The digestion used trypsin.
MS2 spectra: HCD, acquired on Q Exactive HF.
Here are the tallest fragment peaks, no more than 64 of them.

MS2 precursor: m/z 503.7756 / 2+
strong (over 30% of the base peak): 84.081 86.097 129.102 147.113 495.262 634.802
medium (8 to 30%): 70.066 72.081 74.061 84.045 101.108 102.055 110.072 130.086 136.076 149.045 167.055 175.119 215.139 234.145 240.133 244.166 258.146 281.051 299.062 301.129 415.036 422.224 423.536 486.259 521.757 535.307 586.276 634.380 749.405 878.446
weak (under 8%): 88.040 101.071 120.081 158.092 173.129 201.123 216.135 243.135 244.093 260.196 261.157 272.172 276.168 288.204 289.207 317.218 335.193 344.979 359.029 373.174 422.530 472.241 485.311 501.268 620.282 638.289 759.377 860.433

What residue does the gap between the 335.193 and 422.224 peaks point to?
The distance between the peaks is 87.031, which fits the residue mass of serine (S), 87.032.

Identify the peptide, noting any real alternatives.
KEDVLSTSK
Confidence: 0.99

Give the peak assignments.
* 129.102 = y1-H2O
* 84.081 = immonium K-NH3
* 147.113 = y1
* 86.097 = immonium L/I
* 495.262 = precursor-NH3++
* 878.446 = y8
* 749.405 = y7
* 74.061 = immonium T
* 234.145 = y2
* 72.081 = immonium V
* 130.086 = y1-NH3
* 240.133 = b2-H2O
* 422.224 = y4
* 84.045 = immonium E-H2O
* 101.108 = a1
* 258.146 = b2
* 102.055 = immonium E
* 535.307 = y5
* 634.380 = y6
* 216.135 = y2-H2O
* 335.193 = y3
* 472.241 = b4
* 373.174 = b3
* 860.433 = b8
* 88.040 = immonium D